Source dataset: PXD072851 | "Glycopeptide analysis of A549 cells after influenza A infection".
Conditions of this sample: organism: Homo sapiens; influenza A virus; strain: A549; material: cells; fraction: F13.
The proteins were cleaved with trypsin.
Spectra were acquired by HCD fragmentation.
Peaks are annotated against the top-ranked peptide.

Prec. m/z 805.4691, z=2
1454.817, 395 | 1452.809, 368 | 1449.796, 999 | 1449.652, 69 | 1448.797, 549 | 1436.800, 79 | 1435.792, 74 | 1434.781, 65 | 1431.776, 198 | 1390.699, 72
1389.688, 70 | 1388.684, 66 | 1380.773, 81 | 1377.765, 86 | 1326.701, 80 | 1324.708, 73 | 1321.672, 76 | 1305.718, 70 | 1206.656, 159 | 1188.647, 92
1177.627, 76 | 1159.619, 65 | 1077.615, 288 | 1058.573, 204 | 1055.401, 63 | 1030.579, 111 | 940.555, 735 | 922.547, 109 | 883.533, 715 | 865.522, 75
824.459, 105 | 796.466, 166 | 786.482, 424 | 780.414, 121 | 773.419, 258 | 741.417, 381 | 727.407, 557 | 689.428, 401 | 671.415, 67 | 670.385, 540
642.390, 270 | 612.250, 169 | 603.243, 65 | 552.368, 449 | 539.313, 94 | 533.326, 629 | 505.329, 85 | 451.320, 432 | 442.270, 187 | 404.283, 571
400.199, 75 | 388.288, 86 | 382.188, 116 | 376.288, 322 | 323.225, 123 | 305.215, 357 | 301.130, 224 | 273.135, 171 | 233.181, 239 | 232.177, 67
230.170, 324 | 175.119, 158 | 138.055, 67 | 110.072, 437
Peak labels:
ion	m/z
y1 +K(+304.21)	451.320
y2 +T	552.368
y3 +H	689.428
y4 +P	786.482
y5 +P	883.533
y5^2+	442.270
y6 +G	940.555
y7 +H	1077.615
y7^2+	539.313
y8 +E	1206.656
b1 +(+304.21)-V	404.283
b2 +E	533.326
b3 +H	670.385
b4 +G	727.407
b5 +P	824.459
b7 +PH	1058.573
b8 +T	1159.619
y3-H2O	671.415
y5-H2O	865.522
y6-H2O	922.547
y8-H2O	1188.647
a1	376.288
a2	505.329
a3	642.390
a7	1030.579
precursor-H2O^2+	796.466
imm H	110.072
whole tag	305.215
Proposed sequence: (+304.21)-VEHGPPHTK(+304.21) (confidence 99%)
Mods: a TMTpro tag on the N-terminus and a TMTpro tag on K9
Precursor error: +0.2 ppm
Share of listed intensity explained: 58%
Cleavages seen: 8 of 8
Protein: Solute carrier family 12 member 7 (SLC12A7, Q9Y666)
Protein's organism: Homo sapiens
Neutral mass: 1608.924 Da
Order not fixed by the main ion series: none